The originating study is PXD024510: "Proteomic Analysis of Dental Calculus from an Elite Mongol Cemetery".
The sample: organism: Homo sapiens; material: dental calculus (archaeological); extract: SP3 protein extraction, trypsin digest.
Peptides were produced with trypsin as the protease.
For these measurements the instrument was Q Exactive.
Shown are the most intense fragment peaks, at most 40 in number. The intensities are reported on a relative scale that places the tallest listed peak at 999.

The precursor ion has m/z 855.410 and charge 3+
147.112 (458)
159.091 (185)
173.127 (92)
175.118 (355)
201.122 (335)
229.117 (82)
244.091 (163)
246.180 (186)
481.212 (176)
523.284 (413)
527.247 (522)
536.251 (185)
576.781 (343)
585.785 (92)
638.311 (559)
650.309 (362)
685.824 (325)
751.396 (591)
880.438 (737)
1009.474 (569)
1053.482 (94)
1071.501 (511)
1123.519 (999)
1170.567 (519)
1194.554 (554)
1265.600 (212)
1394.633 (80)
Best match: GM[Oxidation]WGPRPTATVEAANEQ[Deamidated]LDNYVK
How sure: weak, 40%
Other possibilities: GMWGP[Oxidation]RPTATVEAANEQ[Deamidated]LDNYVK [very weak, 30%]; GMWGPRP[Oxidation]TATVEAANEQ[Deamidated]LDNYVK [very weak, 30%]
Identified fragments, assuming the first:
1123.519 y9
880.438 y7
751.396 y6
1009.474 y8
638.311 y5
1194.554 y10
527.247 b10-H2O 2+
1170.567 b11
1071.501 b10
147.112 y1
523.284 y4
650.309 b12 2+
576.781 b11-H2O 2+
201.122 TV internal
685.824 b13 2+
1265.600 y11
246.180 y2
159.091 imm. W
536.251 b10 2+
244.091 NE internal
1053.482 b10-H2O
173.127 TV-CO internal
585.785 b11 2+
229.117 VE internal
1394.633 y12